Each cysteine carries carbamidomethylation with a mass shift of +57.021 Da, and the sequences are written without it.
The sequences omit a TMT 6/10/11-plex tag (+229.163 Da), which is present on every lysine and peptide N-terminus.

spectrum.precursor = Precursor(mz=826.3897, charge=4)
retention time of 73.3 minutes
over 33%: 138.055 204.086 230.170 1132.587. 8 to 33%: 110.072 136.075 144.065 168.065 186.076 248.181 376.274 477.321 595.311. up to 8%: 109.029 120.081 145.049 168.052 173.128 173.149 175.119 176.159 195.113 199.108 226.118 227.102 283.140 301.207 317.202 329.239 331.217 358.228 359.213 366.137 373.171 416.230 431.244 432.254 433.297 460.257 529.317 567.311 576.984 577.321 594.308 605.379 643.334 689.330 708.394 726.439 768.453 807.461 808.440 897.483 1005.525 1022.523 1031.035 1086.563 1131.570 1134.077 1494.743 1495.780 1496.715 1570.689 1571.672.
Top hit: ALDNSSLYAEYQTK plus an N-glycan near 1241 Da; its composition is open [90%]
Neutral mass: 3301.530 Da
Labelled peaks:
imm(Y): 136.075
ox HexNAc fragment: 138.055
ox HexNAc fragment: 144.065
ox HexNAc-2H2O: 168.065
ox HexNAc-H2O: 186.076
ox HexNAc: 204.086
intact tag: 230.170
b1: 301.207
ox HexHexNAc: 366.137
y1: 376.274
y2: 477.321
b3: 529.317
y3: 605.379
y5: 897.483
Y0++: 1031.035
Y1++: 1132.587

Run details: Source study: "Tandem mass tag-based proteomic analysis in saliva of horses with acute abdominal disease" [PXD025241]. The sample was obtained from Equus caballus. Experimental condition: material: saliva; mixed conditions: acute abdominal disease and healthy horses with pooled internal standard. Peptides were produced with trypsin as the protease. What were the spectra measured on? Q Exactive Plus.